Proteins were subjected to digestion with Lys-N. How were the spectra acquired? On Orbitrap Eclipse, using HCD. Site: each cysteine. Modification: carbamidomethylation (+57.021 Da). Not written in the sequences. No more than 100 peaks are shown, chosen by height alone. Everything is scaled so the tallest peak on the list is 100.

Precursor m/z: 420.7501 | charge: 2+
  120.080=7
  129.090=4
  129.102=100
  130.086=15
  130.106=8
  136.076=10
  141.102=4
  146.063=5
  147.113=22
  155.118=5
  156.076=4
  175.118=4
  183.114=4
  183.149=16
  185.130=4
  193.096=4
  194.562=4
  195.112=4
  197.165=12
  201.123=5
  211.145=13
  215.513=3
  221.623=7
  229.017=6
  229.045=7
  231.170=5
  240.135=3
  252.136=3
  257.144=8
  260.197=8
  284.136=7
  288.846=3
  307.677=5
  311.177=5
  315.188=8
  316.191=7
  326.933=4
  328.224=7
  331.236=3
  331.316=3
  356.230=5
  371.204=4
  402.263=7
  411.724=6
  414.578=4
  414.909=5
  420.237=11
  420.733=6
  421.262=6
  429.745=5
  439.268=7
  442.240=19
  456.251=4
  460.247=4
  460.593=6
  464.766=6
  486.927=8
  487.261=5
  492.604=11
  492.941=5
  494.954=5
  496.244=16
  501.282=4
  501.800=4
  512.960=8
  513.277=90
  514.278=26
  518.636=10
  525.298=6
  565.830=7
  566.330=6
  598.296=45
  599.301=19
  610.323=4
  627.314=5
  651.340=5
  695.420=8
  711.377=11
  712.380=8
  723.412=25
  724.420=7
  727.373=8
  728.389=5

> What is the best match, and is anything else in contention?
KQNAAPLV
Confidence: 0.99

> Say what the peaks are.
221.623 [b4^2+], 231.170 [y2], 240.135 [b2-NH3], 257.144 [b5^2+], 328.224 [y3], 371.204 [b3], 442.240 [b4], 496.244 [b5-NH3], 513.277 [b5], 514.278 [b5 13C], 610.323 [b6], 695.420 [a7], 723.412 [b7], 724.420 [b7 13C]